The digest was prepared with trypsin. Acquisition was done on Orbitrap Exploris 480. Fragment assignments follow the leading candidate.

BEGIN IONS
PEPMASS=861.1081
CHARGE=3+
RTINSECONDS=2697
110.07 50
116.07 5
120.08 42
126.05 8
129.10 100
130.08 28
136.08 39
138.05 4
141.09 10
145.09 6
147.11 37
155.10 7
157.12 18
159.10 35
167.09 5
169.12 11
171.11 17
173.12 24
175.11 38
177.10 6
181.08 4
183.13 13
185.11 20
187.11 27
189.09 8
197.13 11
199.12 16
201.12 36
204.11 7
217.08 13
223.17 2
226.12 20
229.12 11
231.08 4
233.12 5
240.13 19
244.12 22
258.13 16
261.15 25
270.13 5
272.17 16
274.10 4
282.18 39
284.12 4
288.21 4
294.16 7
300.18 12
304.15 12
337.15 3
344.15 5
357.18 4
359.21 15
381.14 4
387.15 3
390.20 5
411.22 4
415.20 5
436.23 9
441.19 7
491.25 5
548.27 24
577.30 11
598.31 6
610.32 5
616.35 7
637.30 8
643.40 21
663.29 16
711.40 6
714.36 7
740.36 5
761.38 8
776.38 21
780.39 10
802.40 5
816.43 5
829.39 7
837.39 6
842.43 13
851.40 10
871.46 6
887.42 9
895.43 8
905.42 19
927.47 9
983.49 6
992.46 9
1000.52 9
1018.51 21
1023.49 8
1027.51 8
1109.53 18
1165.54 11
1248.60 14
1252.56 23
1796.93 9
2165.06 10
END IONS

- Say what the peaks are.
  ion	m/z
Imm-F	120.08
y1	147.11
b2	201.12
y2	261.15
b3-H2O	282.18
int VEQ	357.18
int EQE	387.15
y3	390.20
y4	491.25
y5	548.27
y6	663.29
y19+++	761.38
y7	776.38
y8-H2O	887.42
y8	905.42
y9	1018.51
y17++	1027.51
y10	1165.54
y11-CH4SO	1248.60
y15	1796.93
y18-H2O	2165.06

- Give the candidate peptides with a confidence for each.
  - LSVVEQEKIDKFM(ox)LELDGTENK, probability 0.99